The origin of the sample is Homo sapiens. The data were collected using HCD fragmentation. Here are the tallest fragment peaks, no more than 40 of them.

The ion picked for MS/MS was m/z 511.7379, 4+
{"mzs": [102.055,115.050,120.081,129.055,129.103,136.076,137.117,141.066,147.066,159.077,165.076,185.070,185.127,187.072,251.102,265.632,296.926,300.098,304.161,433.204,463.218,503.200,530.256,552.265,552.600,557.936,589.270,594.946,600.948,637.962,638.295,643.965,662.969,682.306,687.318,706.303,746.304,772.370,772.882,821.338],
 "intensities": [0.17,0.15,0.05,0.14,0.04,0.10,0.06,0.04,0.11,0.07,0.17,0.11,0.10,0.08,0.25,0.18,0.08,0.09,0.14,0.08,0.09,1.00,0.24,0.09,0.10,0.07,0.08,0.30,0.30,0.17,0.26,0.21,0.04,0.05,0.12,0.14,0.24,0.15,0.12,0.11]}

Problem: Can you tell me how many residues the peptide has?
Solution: It contains 18 residues.

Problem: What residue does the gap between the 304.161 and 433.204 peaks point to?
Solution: They sit 129.043 apart, and that matches glutamate (E) (residue mass 129.043).

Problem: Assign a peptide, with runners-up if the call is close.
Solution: GGEEQGLGKREEDEPEER 99%

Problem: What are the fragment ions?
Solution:
304.161	y2
433.204	y3
530.256	y4
265.632	y4 2+
687.318	y11 2+
772.370	y13 2+
557.936	y14 3+
600.948	y15 3+
643.965	y16 3+
662.969	y17 3+
115.050	b2
102.055	immonium E

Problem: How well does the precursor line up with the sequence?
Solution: Calculation gives m/z 511.7358, hence an error of +4.1 ppm.

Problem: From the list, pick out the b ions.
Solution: b2.